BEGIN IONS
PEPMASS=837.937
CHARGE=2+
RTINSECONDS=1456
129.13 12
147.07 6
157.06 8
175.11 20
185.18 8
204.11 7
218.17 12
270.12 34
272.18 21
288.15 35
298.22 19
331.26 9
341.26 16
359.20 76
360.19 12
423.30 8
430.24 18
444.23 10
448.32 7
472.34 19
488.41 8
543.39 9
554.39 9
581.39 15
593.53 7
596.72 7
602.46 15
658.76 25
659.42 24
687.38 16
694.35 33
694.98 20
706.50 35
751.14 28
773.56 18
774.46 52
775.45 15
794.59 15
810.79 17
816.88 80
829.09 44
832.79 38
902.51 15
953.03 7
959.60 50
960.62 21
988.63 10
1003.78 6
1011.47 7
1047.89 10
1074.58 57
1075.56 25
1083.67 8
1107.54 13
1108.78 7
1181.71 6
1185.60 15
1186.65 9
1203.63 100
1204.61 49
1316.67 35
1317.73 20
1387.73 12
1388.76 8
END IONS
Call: SSLAIEDGKSSGLGTPR (prob. 99%)
Modifications: none | Elemental formula: C69H119N21O27 | Theoretical neutral mass: 1673.8584 Da | Explained intensity: 68% | Protein match: Pleckstrin homology domain-containing family G member 3 (Plekhg3, Q4VAC9) | Taxon: Mus musculus | Neutral mass: 1673.859 Da | Residues the ladder does not order: S2-L3, G14-T15, P16-R17
Annotated peaks:
y2	272.18
y4	430.24
y5	543.39
y7	687.38
y8	774.46
y9	902.51
y10	959.60
y11	1074.58
y12	1203.63
y12 2+	602.46
y13	1316.67
y14	1387.73
y14 2+	694.35
y16 2+	794.59
b3	288.15
b4	359.20
b5	472.34
b10	988.63
b11	1075.56
y12-H2O	1185.60
y12-H2O 2+	593.53
b2-H2O	157.06
b3-H2O	270.12
b4-H2O	341.26
a2	147.07
a4	331.26
a5	444.23
b2 or y1	175.11
y15 2+ or b16 2+	751.14
precursor-H2O 2+	829.09
b4 13C	360.19
y8 13C	775.45
y10 13C	960.62
y12-H2O 13C	1186.65
y12 13C	1204.61
y13 13C	1317.73
y14 13C	1388.76

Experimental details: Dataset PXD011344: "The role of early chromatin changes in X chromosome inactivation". Biological source: Mus musculus. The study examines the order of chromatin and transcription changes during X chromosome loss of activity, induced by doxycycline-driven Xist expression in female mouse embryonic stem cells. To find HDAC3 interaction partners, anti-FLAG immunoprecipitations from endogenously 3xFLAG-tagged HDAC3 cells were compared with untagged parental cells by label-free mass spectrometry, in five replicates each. Sample conditions: strain: TX1072 female embryonic stem cell line or derived clone; material: embryonic stem cell nuclear extract; extract: anti-FLAG immunoprecipitation, on-bead digest. Cleavage enzyme: trypsin. How were the spectra acquired? On Orbitrap Fusion, using HCD. The fragment scans are low resolution (about ±0.5 m/z).